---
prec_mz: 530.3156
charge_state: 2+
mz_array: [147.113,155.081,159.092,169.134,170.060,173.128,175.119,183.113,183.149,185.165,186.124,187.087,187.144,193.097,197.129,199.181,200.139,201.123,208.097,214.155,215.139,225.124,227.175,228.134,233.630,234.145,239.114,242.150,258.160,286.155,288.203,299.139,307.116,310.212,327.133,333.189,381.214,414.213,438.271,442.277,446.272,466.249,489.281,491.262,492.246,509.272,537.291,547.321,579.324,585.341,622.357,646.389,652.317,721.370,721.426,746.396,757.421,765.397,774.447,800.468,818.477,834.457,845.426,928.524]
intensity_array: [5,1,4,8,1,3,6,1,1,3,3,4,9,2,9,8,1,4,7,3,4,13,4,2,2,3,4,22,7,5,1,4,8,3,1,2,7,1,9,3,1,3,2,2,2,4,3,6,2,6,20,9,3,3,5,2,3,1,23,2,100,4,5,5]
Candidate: LQPVLQFSK, 99%
Molecular formula: C50H82N12O13 | Monoisotopic mass: 1058.6124 Da | Precursor error: +4.0 ppm | Intensity explained: 56% | Bond coverage: 7 of 8 | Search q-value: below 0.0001 | From protein: Spastin (Spast, Q9QYY8) | Species: Mus musculus | Stretches of unproven order: L1-Q2
Fragment matches:
147.113 → y1
169.134 → internal PV-CO
197.129 → internal PV
214.155 → a2
225.124 → b2-NH3
234.145 → y2
242.150 → b2
310.212 → internal PVL
381.214 → y3
438.271 → b4
491.262 → y4-H2O
492.246 → y4-NH3
509.272 → y4
585.341 → internal PVLQF
622.357 → y5
721.426 → y6
800.468 → y7-H2O
818.477 → y7
928.524 → y8-H2O

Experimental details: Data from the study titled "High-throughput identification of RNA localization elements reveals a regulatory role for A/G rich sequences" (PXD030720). Sample from Mus musculus. Experimental condition: material: RNA pull-down eluate from differentiated neuronal cell lysate; extract: desthiobiotinylated RNA affinity purification. Protein digestion was performed with trypsin. The measurements were made on Q Exactive HF. Fragment peaks have been charge-reduced to 1+ wherever their charge could be determined.